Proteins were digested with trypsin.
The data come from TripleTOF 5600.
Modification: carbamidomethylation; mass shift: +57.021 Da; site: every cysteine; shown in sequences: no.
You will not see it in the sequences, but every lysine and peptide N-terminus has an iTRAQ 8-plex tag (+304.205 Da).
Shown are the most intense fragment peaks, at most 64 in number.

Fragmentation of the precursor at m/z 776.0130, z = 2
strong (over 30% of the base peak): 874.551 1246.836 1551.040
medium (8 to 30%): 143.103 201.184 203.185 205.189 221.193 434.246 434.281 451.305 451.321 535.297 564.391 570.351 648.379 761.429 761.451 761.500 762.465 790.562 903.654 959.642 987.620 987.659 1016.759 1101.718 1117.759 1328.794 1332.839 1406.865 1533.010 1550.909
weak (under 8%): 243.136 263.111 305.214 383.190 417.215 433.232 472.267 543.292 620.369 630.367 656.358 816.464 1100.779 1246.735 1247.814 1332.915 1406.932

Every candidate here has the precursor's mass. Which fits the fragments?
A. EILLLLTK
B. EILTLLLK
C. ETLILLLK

Answer: C
How many b and y ions does each candidate match? 1 for A, 4 for B and 8 for C.

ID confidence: 0.99
Fragment ions: {"b5": 874.551, "b3": 648.379, "y4": 790.562, "b1": 434.246, "y1": 451.321, "b4": 761.451, "b2": 535.297, "y2": 564.391, "b6": 987.620, "y6": 1016.759, "y7": 1117.759, "y1-NH3": 434.281, "y5": 903.654, "a6": 959.642, "b3-H2O": 630.367, "y7-NH3": 1100.779}